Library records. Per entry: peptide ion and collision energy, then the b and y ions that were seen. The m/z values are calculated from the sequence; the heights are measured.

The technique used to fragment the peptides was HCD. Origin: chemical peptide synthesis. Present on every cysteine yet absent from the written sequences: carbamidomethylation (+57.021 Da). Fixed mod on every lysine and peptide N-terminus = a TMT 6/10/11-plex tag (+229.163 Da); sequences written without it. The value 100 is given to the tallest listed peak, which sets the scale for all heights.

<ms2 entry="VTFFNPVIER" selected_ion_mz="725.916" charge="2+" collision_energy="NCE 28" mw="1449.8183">
<peak_mz>175.119 304.162 329.239 417.246 430.286 577.355 613.367 724.423 727.410 838.466 874.478 1021.547 1034.587 1122.594 1147.671 1276.714</peak_mz>
<int>79 6 100 4 27 18 14 11 31 32 9 9 10 35 6 8</int>
<assignment>"y1" "y2" "b1" "y3" "b2" "b3" "y5" "b4" "y6" "b5" "y7" "y8" "b7" "y9" "b8" "b9"</assignment>
</ms2>

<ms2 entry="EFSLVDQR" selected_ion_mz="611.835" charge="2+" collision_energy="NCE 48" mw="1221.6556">
<peak_mz>175.119 303.178 359.213 418.204 506.281 593.313 630.357 706.397 717.389 805.466 864.457 920.493</peak_mz>
<int>36 100 34 3 21 41 1 13 2 1 2 3</int>
<assignment>"y1" "y2" "b1" "y3" "b2" "b3" "y5" "b4" "y6" "b5" "y7" "b6"</assignment>
</ms2>

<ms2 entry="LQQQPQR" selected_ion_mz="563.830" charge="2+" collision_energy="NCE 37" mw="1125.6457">
<peak_mz>175.119 343.254 400.230 471.313 528.289 599.371 656.347 727.430 784.406 952.541</peak_mz>
<int>74 44 26 48 10 45 14 100 41 27</int>
<assignment>"y1" "b1" "y3" "b2" "y4" "b3" "y5" "b4" "y6" "b6"</assignment>
</ms2>

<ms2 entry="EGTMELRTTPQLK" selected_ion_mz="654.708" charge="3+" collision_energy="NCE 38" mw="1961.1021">
<peak_mz>357.739 359.213 376.276 408.263 416.234 489.360 517.282 523.779 536.837 574.303 593.379 617.418 624.826 648.322 657.901 714.471 737.382 773.945 777.365 793.924 802.456 815.519 890.449 916.567</peak_mz>
<int>27 27 52 3 7 31 20 19 3 4 100 13 6 25 3 67 11 3 60 5 22 11 11 11</int>
<assignment>"y4++" "b1" "y1" "y5++" "b2" "y2" "b3" "b7++" "y7++" "b8++" "y8++" "y3" "b9++" "b4" "y9++" "y4" "b11++" "y11++" "b5" "b12++" "y12++" "y5" "b6" "y6"</assignment>
</ms2>

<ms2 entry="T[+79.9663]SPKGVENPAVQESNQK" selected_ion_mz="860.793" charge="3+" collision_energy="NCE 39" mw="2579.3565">
<peak_mz>376.276 411.184 498.216 504.334 554.812 615.338 618.377 676.355 705.409 724.881 760.400 809.934 834.452 962.510 1042.081 1061.579 1132.616 1229.669 1343.712 1472.754</peak_mz>
<int>100 29 8 54 10 8 53 50 92 14 25 6 80 67 8 32 10 29 5 6</int>
<assignment>"y1" "b1" "b2" "y2" "b6++" "y9++" "y3" "b8++" "y4" "b9++" "b10++" "b11++" "y5" "y6" "y15++" "y7" "y8" "y9" "y10" "y11"</assignment>
</ms2>

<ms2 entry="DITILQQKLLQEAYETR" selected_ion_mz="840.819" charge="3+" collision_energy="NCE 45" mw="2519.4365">
<peak_mz>175.119 276.167 345.197 405.209 458.281 559.329 568.273 639.310 672.413 699.940 740.422 756.482 768.352 785.497 813.024 877.053 896.411 913.556 1009.495 1041.614 1058.625 1122.579 1479.837 1607.895</peak_mz>
<int>38 55 100 5 36 75 6 23 47 15 1 9 6 26 4 3 8 14 12 8 5 10 2 1</int>
<assignment>"y1" "y2" "b1" "y3" "b2" "b3" "y4" "y5" "b4" "b8++" "y10++" "b9++" "y6" "b5" "b10++" "b11++" "y7" "b6" "y8" "b7" "b14++" "y9" "y10" "y11"</assignment>
</ms2>

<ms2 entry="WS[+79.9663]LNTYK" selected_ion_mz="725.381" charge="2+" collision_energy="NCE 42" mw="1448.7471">
<peak_mz>376.276 416.250 539.339 583.248 640.387 754.430 810.375 867.514</peak_mz>
<int>100 65 50 2 32 30 1 17</int>
<assignment>"y1" "b1" "y2" "b2" "y3" "y4" "b4" "y5"</assignment>
</ms2>

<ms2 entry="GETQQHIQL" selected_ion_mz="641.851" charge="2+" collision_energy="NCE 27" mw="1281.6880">
<peak_mz>260.160 373.245 455.733 510.303 512.275 576.304 645.341 773.399 910.458 1023.542</peak_mz>
<int>10 5 100 10 80 80 5 25 15 10</int>
<assignment>"y2" "y3" "b6++" "y4" "b7++" "b8++" "b4" "b5" "b6" "b7"</assignment>
</ms2>

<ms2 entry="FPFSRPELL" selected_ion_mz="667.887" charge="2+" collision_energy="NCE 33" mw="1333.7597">
<peak_mz>132.102 245.186 377.239 432.750 471.281 479.771 545.798 602.340 621.360 708.392 714.414 861.483 864.493 958.536</peak_mz>
<int>2 6 91 33 13 3 38 20 7 3 3 4 4 100</int>
<assignment>"y1" "y2" "b1" "b5++" "y4" "y8++" "b7++" "b8++" "b3" "b4" "y6" "y7" "b5" "y8"</assignment>
</ms2>

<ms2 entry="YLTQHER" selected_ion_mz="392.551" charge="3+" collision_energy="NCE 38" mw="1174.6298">
<peak_mz>175.119 221.114 304.162 393.234 441.220 506.318 569.279 607.365 670.327 735.424</peak_mz>
<int>52 15 30 100 34 39 9 11 5 3</int>
<assignment>"y1" "y3++" "y2" "b1" "y3" "b2" "y4" "b3" "y5" "b4"</assignment>
</ms2>